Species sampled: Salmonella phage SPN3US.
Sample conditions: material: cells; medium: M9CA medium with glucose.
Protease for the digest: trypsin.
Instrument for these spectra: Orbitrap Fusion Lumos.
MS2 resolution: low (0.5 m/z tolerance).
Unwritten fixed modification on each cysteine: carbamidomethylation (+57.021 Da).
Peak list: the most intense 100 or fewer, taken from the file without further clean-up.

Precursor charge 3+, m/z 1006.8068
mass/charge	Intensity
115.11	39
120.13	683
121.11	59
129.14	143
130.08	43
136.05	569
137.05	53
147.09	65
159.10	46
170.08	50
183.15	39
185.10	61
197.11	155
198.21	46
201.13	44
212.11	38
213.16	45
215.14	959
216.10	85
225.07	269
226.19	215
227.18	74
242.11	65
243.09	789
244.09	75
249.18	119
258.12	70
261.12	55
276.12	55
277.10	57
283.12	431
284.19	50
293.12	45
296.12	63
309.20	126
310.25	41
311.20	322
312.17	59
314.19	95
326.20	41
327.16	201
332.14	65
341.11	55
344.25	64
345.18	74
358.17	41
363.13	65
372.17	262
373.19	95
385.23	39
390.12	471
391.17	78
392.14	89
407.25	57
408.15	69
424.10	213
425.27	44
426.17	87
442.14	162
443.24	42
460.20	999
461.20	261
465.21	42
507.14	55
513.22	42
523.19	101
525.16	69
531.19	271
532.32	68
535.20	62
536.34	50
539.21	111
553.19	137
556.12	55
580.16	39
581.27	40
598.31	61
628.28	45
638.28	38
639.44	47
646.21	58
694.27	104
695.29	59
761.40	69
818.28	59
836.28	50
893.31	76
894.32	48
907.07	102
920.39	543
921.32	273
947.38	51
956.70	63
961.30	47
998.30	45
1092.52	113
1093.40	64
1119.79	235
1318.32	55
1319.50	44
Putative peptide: EIFYIDPQTVGYWEGKGDPEYAPSEK - 99%
PTMs: none
Chemical formula: C140H196N30O45
Monoisotopic mass: 3017.3971 Da
Explained intensity: 61%
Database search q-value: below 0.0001
Species: Salmonella phage
Residues the ladder does not order: E1-I2, I5-D6, P7-V10, G11-K16, G17-D18, P19-E20
What each peak is:
120.13,imm. F
129.14,y(1)-H2O
136.05,imm. Y
147.09,y(1)
159.10,imm. W
215.14,a(2)
225.07,b(2)-H2O
243.09,b(2)
258.12,y(2)-H2O
276.12,y(2)
345.18,y(3)-H2O
363.13,y(3)
372.17,b(3)-H2O
373.19,b(3)-H2O 13C
390.12,b(3)
391.17,b(3) 13C
442.14,y(4)-H2O
460.20,y(4)
461.20,y(4) 13C
513.22,y(5)-H2O
531.19,y(5)
532.32,y(5) 13C
535.20,b(4)-H2O
553.19,b(4)
694.27,y(6)
695.29,y(6) 13C
907.07,y(16)²⁺
920.39,y(8)
921.32,y(8) 13C
1092.52,y(10)
1093.40,y(10) 13C
1119.79,y(20)²⁺